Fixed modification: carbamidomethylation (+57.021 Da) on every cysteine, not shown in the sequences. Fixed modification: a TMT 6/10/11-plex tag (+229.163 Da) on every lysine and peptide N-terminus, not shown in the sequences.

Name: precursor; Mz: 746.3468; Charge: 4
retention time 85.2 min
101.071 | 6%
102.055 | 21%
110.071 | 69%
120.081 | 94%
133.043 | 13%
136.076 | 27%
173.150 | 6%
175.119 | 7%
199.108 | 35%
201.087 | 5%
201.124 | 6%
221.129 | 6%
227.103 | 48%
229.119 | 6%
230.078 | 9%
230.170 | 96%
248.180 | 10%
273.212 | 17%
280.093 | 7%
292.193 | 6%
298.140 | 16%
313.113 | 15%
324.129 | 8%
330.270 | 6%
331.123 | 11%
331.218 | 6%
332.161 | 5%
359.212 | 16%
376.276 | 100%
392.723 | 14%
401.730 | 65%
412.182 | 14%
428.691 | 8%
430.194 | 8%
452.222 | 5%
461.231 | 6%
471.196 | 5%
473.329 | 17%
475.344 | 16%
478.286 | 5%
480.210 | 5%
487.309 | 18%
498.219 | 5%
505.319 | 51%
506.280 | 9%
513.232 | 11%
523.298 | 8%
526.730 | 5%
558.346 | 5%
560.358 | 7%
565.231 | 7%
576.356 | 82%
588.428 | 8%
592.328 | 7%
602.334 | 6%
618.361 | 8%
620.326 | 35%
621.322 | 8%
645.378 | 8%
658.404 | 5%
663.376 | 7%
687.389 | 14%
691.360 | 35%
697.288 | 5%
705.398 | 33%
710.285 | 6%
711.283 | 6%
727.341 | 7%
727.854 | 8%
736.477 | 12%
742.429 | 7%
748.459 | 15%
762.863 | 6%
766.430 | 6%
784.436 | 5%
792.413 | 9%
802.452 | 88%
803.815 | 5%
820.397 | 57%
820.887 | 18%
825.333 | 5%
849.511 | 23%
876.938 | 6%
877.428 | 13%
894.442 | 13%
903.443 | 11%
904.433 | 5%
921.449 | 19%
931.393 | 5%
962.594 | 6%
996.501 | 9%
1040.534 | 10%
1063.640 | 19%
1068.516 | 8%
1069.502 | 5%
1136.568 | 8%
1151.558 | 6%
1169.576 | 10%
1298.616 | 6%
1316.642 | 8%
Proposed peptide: no reliable match
Measured neutral mass: 2981.358 Da

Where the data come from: The sample was sourced from Canis lupus. Conditions of this sample: material: serum. The peptides result from digestion with trypsin. MS used: Q Exactive.